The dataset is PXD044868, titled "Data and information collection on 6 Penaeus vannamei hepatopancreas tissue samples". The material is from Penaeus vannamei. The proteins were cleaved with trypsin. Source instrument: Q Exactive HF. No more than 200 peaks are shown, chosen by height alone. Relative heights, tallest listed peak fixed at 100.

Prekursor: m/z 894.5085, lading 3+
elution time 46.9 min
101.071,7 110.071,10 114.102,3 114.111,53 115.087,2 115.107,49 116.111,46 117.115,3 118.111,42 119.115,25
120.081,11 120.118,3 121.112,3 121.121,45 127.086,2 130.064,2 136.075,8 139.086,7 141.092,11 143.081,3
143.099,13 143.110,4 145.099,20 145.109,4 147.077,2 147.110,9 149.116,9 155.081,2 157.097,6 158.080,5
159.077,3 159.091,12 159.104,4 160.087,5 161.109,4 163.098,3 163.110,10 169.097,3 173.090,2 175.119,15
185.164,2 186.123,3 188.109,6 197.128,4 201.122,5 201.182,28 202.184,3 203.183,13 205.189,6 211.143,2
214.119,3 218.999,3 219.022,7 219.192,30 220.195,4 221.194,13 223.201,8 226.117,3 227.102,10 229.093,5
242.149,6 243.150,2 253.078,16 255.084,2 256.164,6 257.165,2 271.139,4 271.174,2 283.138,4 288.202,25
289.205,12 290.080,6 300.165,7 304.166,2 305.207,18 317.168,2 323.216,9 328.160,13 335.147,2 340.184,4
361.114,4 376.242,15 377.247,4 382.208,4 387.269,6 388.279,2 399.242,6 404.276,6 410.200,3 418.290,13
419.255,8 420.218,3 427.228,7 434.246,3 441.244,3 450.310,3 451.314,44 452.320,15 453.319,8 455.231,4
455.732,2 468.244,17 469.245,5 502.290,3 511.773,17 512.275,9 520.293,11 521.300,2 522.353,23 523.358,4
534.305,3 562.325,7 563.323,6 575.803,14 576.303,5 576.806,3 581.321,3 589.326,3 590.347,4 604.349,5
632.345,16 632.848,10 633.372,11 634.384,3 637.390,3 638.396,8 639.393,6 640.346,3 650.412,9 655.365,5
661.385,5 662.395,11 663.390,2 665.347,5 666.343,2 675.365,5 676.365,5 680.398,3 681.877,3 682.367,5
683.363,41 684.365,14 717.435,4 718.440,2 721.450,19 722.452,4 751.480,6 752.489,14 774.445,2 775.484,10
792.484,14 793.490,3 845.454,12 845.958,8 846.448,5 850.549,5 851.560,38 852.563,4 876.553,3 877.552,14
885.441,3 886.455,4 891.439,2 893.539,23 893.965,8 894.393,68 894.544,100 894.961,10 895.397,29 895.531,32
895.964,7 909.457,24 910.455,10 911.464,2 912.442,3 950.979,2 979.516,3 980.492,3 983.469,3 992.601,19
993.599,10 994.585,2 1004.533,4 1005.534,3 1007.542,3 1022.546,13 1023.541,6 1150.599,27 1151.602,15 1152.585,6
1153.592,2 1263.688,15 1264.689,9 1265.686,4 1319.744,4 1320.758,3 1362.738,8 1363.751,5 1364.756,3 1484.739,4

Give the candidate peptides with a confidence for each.
[+304.2054]-NTYPELQIVGGNVVTAAQAK[+304.2054] [firm]

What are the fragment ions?
101.07: imm. Q, 114.10: reporter, 114.11: reporter, 115.11: reporter, 116.11: reporter, 117.12: reporter, 118.11: reporter, 119.12: reporter, 120.12: reporter, 121.11: reporter, 121.12: reporter, 136.08: imm. Y, 214.12: internal VGG, 229.09: internal GGN, 271.14: internal GNV, 328.16: internal VGGN, 340.18: internal PEL, 419.26: b1, 451.31: y1, 452.32: y1 isotope, 453.32: y1 2nd isotope, 468.24: internal PELQ, 469.25: internal PELQ isotope, 502.29: b2-H2O, 520.29: b2, 521.30: b2 isotope, 522.35: y2, 523.36: y2 isotope, 633.37: y3-NH3, 650.41: y3, 655.37: a3, 665.35: b3-H2O, 680.40: internal PELQIV, 683.36: b3, 684.37: b3 isotope, 721.45: y4, 722.45: y4 isotope, 792.48: y5, 793.49: y5 isotope, 891.44: b5-H2O, 909.46: b5, 910.46: b5 isotope, 911.46: b5 2nd isotope, 992.60: y7, 993.60: y7 isotope, 1004.53: b6-H2O, 1005.53: b6-H2O isotope, 1022.55: b6, 1023.54: b6 isotope, 1150.60: b7, 1151.60: b7 isotope, 1263.69: b8, 1264.69: b8 isotope, 1265.69: b8 2nd isotope, 1319.74: y11, 1320.76: y11 isotope, 1362.74: b9, 1363.75: b9 isotope, 1364.76: b9 2nd isotope

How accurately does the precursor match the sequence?
Theoretical m/z = 894.5076, thus error = +1.0 ppm.

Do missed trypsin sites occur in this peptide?
No site was missed.

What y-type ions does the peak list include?
y1, y2, y3, y4, y5, y7 and y11.